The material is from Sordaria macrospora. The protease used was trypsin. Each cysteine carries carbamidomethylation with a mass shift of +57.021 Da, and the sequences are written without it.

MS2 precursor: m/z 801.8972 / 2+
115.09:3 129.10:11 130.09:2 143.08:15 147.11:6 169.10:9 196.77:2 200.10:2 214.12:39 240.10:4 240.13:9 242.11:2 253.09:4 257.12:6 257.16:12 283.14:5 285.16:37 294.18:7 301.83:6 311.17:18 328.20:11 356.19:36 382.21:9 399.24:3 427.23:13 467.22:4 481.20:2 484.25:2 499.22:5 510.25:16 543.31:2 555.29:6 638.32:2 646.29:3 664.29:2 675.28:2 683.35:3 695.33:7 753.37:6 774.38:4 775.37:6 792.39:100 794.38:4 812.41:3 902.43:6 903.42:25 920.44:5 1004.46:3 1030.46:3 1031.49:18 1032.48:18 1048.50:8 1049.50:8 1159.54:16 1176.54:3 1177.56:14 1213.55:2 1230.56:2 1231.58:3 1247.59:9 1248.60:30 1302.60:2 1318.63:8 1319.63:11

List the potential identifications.
  AAAAAAQQQPGQSEFK, firm, 99%

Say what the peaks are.
a2 = 115.09, y1-H2O = 129.10, y1-NH3 = 130.09, b2 = 143.08, y1 = 147.11, internal AQ = 200.10, b3 = 214.12, internal QQ = 257.12, a4 = 257.16, internal QPG = 283.14, b4 = 285.16, y2 = 294.18, a5 = 328.20, b5 = 356.19, b6 = 427.23, internal PGQSE = 499.22, y4 = 510.25, b7 = 555.29, y5 = 638.32, internal PGQSEF = 646.29, b8 = 683.35, y6 = 695.33, y7-H2O = 774.38, y7-NH3 = 775.37, y7 = 792.39, b9-NH3 = 794.38, y8-H2O = 902.43, y8-NH3 = 903.42, y8 = 920.44, y9 = 1048.50, y9+i = 1049.50, y10-NH3 = 1159.54, y11-NH3 = 1230.56, y11 = 1247.59, y12 = 1318.63, y12+i = 1319.63

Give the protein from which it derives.
Gem-associated protein 5 TPR domain-containing protein (SMACR_02471, A0A8S8ZVF9), residues 1673 to 1688.

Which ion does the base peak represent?
What appears at m/z 792.39 is y7, namely the last 7 residues (PGQSEFK), charge 1+.

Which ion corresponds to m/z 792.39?
mz=792.39; ion=y7; description=the last 7 residues (PGQSEFK), charge 1+